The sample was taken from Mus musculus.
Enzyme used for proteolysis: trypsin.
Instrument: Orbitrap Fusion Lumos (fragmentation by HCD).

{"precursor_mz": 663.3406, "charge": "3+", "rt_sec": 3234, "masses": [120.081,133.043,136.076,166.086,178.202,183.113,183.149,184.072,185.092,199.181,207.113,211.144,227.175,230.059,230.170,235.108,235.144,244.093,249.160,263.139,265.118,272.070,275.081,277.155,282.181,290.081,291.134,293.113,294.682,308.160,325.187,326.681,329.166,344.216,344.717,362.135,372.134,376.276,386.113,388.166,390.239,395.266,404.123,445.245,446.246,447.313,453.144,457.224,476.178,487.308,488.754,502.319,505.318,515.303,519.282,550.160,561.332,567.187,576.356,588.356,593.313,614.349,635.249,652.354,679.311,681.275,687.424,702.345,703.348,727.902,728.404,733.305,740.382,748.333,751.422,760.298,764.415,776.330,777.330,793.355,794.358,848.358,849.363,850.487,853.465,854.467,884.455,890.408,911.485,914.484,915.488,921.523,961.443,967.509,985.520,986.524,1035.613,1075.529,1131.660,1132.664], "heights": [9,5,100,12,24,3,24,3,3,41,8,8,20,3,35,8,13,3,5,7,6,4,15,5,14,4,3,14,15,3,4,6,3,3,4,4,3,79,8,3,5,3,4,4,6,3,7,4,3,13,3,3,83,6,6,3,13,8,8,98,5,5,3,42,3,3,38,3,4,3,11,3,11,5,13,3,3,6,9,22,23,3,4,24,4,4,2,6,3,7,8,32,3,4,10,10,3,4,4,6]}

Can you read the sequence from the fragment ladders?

Neutral precursor mass: 1987.000 Da, from m/z 663.3406 at charge 3+.

Stepping through the y ions from the C-terminus, beginning from water plus a proton (19.018):
y1 376.276: +357.258 = K(+229.16)
y2 505.318: +129.042 = E
y3 652.354: +147.036 = M(+15.99)
y4 751.422: +99.068 = V
y5 914.484: +163.062 = Y
y6 985.520: +71.036 = A
From the last y ion to the intact peptide (MH+): 1002.49 = unidentified residues

With a proton (1.007) as the starting point, the b ladder from the N-terminus reads:
b2 227.175: +226.168 = a mass that would fit L/I + L/I
b3 390.239: +163.064 = Y
b4 519.282: +129.043 = E
b5 679.311: +160.029 = C(+57.02)
b6 793.355: +114.044 = N
b7 890.408: +97.053 = P

b 890.408 plus y 985.520 differs from the neutral mass plus two protons by 113.09 = L/I

These steps get as far as <gap 226.168>YEC(cam)NPLAYVM(ox)EK(tmt), leaving the gaps open. Mass does not tell L from I, so L stands for either.

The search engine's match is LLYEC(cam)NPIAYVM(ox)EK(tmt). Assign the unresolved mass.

- LL: calculated 226.168, observed 226.168
Peptide mass: 1987.000 Da (calculated).

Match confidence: confident, 99%
Peak labels:
| m/z | ion |
|---|---|
| 376.276 | y1 |
| 505.318 | y2 |
| 652.354 | y3 |
| 326.681 | y3^2 |
| 751.422 | y4 |
| 914.484 | y5 |
| 985.520 | y6 |
| 227.175 | b2 |
| 390.239 | b3 |
| 519.282 | b4 |
| 679.311 | b5 |
| 793.355 | b6 |
| 890.408 | b7 |
| 487.308 | y2-H2O |
| 588.356 | y3-CH4SO |
| 294.682 | y3-CH4SO^2 |
| 687.424 | y4-CH4SO |
| 850.487 | y5-CH4SO |
| 921.523 | y6-CH4SO |
| 967.509 | y6-H2O |
| 1131.660 | y8-CH4SO |
| 776.330 | b6-NH3 |
| 199.181 | a2 |
| 282.181 | int. PIA |
| 325.187 | int. NPI |
| 372.134 | int. C(cam)NP |
| 386.113 | int. EC(cam)N-H2O |
| 404.123 | int. EC(cam)N |
| 445.245 | int. PIAY |
| 453.144 | int. YEC(cam) |
| 567.187 | int. YEC(cam)N |
| 133.043 | imm. C(cam) |
| 136.076 | imm. Y |
| 230.170 | cleaved tag |
| 915.488 | y5 13C |
| 986.524 | y6 13C |
| 1132.664 | y8-CH4SO 13C |